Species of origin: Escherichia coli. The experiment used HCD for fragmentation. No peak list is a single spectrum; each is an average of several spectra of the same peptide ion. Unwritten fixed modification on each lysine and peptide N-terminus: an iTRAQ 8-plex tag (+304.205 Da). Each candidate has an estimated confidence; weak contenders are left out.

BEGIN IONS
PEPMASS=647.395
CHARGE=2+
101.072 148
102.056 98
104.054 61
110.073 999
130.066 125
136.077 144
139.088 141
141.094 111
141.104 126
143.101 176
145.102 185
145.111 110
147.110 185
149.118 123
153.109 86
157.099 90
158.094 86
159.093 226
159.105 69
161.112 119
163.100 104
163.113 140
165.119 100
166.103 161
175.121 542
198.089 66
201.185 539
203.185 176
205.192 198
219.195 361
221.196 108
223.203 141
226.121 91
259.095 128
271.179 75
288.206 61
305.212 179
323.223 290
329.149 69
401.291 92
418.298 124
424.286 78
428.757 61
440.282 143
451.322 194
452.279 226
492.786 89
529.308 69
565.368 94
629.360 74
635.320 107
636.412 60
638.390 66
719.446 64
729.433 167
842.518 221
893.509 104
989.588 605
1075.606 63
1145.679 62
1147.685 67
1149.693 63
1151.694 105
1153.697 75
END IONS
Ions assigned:
y1: 175.121
y2: 288.206
y3: 401.291
y6: 729.433
y7: 842.518
b2: 565.368
b3: 636.412
b5: 893.509
y1-NH3: 158.094
y2-NH3: 271.179
a1: 424.286
precursor-H2O^2+: 638.390
int(AQE): 329.149
imm Q: 101.072
imm E: 102.056
intact tag: 305.212
Proposed sequence: FLAQEIIR (firm, 99%)
Mods: only the fixed ones
Chemical formula: C53[13C]7H100N15[15N]O15
Monoisotopic mass: 1292.7759 Da
Matched intensity: 21%
From protein: Thymidine phosphorylase (deoA, P07650)
Position in protein: 2-9
Taxon: Escherichia coli